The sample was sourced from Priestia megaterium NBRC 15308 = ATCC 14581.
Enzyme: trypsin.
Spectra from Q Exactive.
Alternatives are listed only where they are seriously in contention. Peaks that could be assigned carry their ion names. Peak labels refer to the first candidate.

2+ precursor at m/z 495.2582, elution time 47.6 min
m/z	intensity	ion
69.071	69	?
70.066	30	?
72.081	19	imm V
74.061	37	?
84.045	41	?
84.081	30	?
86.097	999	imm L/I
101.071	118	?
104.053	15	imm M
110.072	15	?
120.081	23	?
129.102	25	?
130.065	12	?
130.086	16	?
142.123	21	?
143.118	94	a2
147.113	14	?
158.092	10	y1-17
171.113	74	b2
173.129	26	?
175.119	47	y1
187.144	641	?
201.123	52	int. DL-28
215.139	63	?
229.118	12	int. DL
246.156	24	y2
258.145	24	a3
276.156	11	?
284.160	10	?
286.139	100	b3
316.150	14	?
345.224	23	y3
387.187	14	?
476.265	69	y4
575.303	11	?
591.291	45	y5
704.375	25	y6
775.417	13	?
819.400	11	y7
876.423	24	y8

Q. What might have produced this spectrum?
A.
#1 IGDLDMVAR, probability 99%

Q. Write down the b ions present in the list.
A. b2 and b3.

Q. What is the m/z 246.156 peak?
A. The signal at m/z 246.156 corresponds to y2, namely the last 2 residues (AR), charge 1+.

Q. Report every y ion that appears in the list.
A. y1, y2, y3, y4, y5, y6, y7 and y8.